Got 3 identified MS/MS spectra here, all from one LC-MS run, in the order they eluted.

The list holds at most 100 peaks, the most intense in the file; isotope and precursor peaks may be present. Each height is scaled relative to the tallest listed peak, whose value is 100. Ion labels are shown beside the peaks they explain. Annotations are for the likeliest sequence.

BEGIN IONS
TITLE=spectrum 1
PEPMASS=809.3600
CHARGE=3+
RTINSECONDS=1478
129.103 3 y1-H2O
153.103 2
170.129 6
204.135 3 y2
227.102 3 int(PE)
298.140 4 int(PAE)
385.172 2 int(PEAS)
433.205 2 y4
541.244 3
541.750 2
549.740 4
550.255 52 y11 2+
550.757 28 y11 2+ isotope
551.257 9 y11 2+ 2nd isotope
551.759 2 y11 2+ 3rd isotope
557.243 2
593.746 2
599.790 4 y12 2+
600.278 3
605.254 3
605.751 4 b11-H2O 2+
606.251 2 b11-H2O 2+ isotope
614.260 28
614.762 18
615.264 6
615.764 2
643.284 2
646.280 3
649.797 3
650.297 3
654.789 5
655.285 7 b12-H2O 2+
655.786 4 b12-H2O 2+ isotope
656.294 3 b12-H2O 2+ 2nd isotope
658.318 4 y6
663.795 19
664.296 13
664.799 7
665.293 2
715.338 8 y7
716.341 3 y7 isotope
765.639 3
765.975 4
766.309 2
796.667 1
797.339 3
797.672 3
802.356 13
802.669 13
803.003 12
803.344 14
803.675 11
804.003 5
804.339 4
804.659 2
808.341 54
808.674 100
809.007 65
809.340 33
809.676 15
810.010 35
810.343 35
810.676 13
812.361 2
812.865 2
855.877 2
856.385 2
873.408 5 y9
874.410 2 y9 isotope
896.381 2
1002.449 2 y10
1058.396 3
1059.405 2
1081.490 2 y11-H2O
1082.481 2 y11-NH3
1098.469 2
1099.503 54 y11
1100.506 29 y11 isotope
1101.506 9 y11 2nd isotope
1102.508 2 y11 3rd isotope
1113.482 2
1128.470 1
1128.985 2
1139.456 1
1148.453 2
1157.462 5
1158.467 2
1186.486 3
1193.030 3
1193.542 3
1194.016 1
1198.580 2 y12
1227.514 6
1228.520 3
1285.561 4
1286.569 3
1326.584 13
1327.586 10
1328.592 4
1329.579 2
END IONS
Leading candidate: [Acetyl]-KPAEEGNDSEEVPEASGPQNDGK, probability 0.90 or K[Acetyl]PAEEGNDSEEVPEASGPQNDGK, probability 0.05
The site of the modification is ambiguous.
Modifications: acetylation on the N-terminus; Calculated monoisotopic mass: 2425.0517 Da; Species: Homo sapiens; Neutral mass: 2425.058 Da

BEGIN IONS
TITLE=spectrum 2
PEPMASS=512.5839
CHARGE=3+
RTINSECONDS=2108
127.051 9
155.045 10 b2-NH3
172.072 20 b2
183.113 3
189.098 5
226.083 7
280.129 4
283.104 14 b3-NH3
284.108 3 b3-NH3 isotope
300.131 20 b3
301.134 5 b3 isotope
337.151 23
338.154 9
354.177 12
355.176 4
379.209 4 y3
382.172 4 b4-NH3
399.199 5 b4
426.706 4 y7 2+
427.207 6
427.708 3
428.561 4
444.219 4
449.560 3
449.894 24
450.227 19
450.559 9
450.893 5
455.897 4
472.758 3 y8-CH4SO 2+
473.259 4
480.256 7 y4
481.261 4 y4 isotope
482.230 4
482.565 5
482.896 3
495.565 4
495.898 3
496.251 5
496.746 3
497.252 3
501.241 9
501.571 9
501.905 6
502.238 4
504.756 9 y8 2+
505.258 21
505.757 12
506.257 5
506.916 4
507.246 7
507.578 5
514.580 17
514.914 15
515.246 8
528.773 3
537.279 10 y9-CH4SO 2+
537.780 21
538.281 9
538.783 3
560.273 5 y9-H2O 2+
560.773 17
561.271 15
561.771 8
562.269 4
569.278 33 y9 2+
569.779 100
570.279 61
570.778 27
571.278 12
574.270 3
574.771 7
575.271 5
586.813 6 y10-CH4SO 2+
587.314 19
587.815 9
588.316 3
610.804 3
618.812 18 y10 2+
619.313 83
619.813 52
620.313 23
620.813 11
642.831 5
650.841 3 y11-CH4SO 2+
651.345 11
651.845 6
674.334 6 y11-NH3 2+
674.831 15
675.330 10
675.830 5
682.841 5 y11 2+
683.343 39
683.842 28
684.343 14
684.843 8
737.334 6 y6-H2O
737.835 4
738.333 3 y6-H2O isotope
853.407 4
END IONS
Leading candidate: GNQVERPQM[Oxidation]TFGR, probability 0.99
Modifications: oxidation on M9; Calculated monoisotopic mass: 1534.7311 Da; Species: Homo sapiens; Neutral mass: 1534.730 Da

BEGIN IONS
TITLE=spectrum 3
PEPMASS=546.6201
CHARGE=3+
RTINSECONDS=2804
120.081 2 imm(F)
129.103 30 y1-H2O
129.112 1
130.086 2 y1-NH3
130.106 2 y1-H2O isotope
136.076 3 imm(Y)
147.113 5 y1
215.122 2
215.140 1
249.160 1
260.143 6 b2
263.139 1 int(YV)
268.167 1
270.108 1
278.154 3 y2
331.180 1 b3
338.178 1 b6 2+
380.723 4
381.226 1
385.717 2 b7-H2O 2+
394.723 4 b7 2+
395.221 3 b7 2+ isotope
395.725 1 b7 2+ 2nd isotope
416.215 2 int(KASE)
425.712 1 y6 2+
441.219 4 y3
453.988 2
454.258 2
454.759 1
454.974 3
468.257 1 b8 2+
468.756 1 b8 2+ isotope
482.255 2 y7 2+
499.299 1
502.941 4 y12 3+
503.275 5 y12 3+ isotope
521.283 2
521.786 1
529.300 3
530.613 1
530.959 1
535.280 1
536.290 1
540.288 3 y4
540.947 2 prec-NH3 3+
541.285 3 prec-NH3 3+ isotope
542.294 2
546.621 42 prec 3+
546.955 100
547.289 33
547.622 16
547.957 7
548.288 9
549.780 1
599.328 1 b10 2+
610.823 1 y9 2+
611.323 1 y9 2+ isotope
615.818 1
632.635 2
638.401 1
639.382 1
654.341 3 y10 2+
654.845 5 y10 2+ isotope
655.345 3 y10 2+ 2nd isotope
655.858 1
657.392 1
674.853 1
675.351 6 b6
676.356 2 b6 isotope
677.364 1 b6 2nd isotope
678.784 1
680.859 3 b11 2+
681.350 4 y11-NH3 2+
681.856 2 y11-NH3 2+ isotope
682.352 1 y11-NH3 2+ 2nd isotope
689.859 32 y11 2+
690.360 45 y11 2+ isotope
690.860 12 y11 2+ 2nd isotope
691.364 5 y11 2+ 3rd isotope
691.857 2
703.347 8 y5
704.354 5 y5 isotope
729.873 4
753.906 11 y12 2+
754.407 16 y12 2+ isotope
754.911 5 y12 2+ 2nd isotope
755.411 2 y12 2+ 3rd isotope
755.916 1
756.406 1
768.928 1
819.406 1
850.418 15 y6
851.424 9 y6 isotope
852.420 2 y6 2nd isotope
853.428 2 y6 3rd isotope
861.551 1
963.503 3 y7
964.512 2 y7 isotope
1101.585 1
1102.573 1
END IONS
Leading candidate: MKASEKIFYVYMK, probability 0.99
Modifications: none; Calculated monoisotopic mass: 1636.8357 Da; Species: Homo sapiens; Neutral mass: 1636.838 Da

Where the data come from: Organism(s): Homo sapiens. Protein digestion was performed with trypsin. Peptide fragmentation: HCD.